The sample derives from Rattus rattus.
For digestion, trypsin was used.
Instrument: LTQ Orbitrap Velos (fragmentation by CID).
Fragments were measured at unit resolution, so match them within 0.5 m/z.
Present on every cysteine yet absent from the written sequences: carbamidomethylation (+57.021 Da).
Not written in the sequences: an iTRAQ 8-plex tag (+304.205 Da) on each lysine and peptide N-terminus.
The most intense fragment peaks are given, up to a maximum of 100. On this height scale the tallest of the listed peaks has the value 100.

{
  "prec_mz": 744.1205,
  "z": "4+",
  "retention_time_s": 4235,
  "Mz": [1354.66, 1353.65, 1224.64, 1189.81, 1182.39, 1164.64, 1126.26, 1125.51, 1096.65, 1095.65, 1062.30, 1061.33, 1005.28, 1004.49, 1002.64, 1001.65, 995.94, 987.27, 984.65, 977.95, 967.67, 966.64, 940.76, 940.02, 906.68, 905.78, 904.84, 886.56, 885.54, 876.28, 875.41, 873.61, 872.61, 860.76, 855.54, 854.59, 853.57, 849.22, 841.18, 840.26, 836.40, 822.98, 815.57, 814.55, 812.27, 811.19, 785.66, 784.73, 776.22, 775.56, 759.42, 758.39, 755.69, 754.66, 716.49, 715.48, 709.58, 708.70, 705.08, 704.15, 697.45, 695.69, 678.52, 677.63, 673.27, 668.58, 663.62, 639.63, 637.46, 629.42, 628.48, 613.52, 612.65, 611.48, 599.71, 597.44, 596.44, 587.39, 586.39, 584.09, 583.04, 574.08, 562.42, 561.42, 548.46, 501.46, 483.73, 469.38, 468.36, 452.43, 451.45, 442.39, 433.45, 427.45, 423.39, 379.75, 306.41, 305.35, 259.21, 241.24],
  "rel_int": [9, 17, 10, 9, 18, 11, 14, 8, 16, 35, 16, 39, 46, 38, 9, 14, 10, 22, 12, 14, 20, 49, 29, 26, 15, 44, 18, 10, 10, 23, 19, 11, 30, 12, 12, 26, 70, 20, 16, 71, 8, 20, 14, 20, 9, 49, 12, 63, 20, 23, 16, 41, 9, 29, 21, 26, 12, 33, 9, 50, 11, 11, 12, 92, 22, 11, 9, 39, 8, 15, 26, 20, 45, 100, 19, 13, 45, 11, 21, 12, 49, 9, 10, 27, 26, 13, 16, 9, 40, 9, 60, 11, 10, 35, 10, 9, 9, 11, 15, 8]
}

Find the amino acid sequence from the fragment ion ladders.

The precursor, m/z 744.1205 with charge state 4+, has neutral mass 2972.453 Da.

y-ion series, C-terminus onward, starting at 19.018 (water plus a proton):
y1 451.45: +432.43 = K(+304.21)
y2 611.48: +160.03 = C(+57.02)
y3 758.39: +146.91 = F
y4 872.61: +114.22 = N
y5 1001.65: +129.04 = E
y6 1164.64: +162.99 = Y
Subtract the last y ion from the whole peptide (MH+): 1808.82 = a gap, not read here

b series (read from the N-terminus; start 1.007, a proton):
b1 468.36: +467.35 = Y with the terminal +304.21
b2 596.44: +128.08 = Q
b4 853.57: +257.13 = tentatively A + W, or C(+57.02) + P, or E + Q, or R + T, order unknown
b5 966.64: +113.07 = L/I
b6 1095.65: +129.01 = E
b7 1224.64: +128.99 = E

From b 1224.64, y 1164.64 and the neutral mass: 585.19 = a gap, not read here

What the steps support is YQ(257.13 Da)LEE(585.19 Da)YENFCK; they leave the rest open. Leu and Ile weigh the same, so both are written L.

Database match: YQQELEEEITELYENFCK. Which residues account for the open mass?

QE accounts for the 257.13 gap (calc. 257.101).
EITEL accounts for the 585.19 gap (calc. 585.301).
Whole peptide: calculated 2972.457 Da, measured 2972.453.

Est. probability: 99%
Marked peaks: 611.48 = y2; 840.26 = b11-H2O 2+; 853.57 = b4; 784.73 = b10 2+; 451.45 = y1; 704.15 = y8 2+; 583.04 = y6 2+; 811.19 = y10 2+; 966.64 = b5; 596.44 = b2; 612.65 = y2 isotope; 905.78 = b12 2+; 758.39 = y3; 468.36 = b1; 639.63 = y7 2+; 1061.33 = y14 2+; 1004.49 = y13 2+; 1095.65 = b6; 872.61 = y4; 754.66 = y9 2+; 940.02 = y12 2+; 987.27 = b13 2+; 849.22 = b11 2+; 967.67 = b5 isotope; 1182.39 = b16 2+; 759.42 = y3 isotope; 1096.65 = b6 isotope; 1001.65 = y5; 597.44 = b2 isotope; 1164.64 = y6; 873.61 = y4 isotope; 433.45 = y1-H2O; 1224.64 = b7; 1189.81 = y16 2+; 452.43 = y1 isotope; 1002.64 = y5 isotope; 469.38 = b1 isotope